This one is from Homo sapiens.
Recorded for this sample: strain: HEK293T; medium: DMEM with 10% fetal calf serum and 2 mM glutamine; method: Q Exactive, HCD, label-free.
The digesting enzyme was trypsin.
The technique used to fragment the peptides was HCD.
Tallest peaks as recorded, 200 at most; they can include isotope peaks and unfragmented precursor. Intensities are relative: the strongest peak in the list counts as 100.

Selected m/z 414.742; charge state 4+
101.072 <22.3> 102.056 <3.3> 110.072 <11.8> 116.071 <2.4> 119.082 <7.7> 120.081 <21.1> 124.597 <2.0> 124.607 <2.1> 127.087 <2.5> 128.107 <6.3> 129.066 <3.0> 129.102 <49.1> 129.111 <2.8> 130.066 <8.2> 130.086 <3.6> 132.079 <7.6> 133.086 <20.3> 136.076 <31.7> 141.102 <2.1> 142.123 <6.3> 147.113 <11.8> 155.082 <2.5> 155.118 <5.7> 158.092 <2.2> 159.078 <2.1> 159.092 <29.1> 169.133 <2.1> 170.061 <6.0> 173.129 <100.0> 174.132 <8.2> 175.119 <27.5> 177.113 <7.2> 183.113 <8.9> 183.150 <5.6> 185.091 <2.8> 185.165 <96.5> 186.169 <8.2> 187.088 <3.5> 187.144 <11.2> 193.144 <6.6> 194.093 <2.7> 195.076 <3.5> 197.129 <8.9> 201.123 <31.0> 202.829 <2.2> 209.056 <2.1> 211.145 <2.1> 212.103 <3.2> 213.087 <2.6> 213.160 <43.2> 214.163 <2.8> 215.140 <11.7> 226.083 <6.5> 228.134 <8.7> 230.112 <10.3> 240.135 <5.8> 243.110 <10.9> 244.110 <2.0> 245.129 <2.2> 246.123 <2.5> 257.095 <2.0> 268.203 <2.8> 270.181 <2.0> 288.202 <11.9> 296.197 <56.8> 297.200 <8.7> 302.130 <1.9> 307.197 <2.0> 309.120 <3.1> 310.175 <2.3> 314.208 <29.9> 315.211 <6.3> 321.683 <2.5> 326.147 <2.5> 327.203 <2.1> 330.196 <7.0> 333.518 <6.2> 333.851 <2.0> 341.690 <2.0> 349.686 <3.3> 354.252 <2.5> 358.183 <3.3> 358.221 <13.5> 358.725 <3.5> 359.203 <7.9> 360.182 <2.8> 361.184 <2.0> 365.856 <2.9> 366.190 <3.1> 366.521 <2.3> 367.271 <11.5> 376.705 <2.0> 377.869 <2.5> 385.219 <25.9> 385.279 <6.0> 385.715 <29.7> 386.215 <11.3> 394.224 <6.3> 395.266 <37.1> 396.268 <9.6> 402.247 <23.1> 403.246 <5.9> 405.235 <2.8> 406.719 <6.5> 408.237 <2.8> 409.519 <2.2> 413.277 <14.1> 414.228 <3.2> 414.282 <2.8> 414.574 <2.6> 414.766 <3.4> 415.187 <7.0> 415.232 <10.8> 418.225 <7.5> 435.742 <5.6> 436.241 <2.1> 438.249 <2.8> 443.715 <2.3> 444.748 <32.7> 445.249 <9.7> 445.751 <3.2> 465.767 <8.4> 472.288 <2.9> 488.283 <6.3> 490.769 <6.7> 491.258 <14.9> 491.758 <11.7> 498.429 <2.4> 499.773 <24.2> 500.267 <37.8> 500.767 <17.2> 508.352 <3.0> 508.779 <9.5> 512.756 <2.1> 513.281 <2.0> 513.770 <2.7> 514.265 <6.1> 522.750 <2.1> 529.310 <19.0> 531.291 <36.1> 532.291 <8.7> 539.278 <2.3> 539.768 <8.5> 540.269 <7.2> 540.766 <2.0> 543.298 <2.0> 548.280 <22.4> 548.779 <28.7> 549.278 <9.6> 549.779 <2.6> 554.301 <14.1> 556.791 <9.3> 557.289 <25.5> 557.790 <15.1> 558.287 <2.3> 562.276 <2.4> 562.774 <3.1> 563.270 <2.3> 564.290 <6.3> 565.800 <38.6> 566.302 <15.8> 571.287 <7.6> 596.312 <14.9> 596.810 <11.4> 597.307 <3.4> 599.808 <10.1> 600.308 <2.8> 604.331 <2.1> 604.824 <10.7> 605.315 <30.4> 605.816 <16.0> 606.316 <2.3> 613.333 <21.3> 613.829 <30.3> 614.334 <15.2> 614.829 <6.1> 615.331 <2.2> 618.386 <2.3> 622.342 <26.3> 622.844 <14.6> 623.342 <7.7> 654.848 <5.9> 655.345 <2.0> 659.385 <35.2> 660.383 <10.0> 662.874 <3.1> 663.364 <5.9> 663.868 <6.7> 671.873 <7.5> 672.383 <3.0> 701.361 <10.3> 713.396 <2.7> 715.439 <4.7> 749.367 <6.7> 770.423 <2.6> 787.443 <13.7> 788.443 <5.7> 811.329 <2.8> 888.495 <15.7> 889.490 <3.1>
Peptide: VLTVINQTQKENLR
Confidence: 99%
PTMs: none
Calculated mass: 1654.9366 Da
Bond coverage: 12 of 13
Protein: Large ribosomal subunit protein uL29 (RPL35, P42766)
Protein's organism: Homo sapiens
Stretches of unproven order: V1-L2
Peak annotations: 101.07 Q immonium; 102.06 E immonium; 158.09 y1-NH3; 173.13 internal TV-CO; 174.13 internal TV-CO+i; 175.12 y1; 183.11 internal TV-H2O; 185.17 a2; 186.17 a2+i; 187.14 internal LT-CO; 197.13 internal LT-H2O; 201.12 internal TV; 212.10 internal QT-H2O; 213.16 b2; 214.16 b2+i; 215.14 internal LT; 228.13 internal IN; 230.11 internal QT; 243.11 internal NQ; 244.11 internal NQ+i; 288.20 y2; 296.20 b3-H2O; 297.20 b3-H2O+i; 314.21 b3; 315.21 b3+i; 321.68 y5-NH3²⁺; 327.20 internal VIN; 330.20 y5²⁺; 385.22 y3-NH3; 385.72 y6-NH3²⁺; 386.22 y6-NH3²⁺+i; 394.22 y6²⁺; 395.27 b4-H2O; 396.27 b4-H2O+i; 402.25 y3; 435.74 y7-H2O²⁺; 436.24 y7-H2O²⁺+i; 444.75 y7²⁺; 445.25 y7²⁺+i; 445.75 y7²⁺+2i; 499.77 y8-H2O²⁺; 500.27 y8-NH3²⁺; 500.77 y8-NH3²⁺+i; 508.35 b5-H2O; 508.78 y8²⁺; 513.28 y4-H2O; 514.27 y4-NH3; 531.29 y4; 532.29 y4+i; 556.79 y9-H2O²⁺; 557.29 y9-NH3²⁺; 557.79 y9-NH3²⁺+i; 558.29 y9-NH3²⁺+2i; 565.80 y9²⁺; 566.30 y9²⁺+i; 613.33 y10-H2O²⁺; 613.83 y10-NH3²⁺; 614.33 y10-NH3²⁺+i; 622.34 y10²⁺; 622.84 y10²⁺+i; 623.34 y10²⁺+2i; 659.39 y5; 660.38 y5+i; 662.87 y11-H2O²⁺; 663.36 y11-NH3²⁺; 663.87 y11-NH3²⁺+i; 671.87 y11²⁺; 713.40 y12-H2O²⁺; 770.42 y6-NH3; 787.44 y6; 788.44 y6+i; 888.50 y7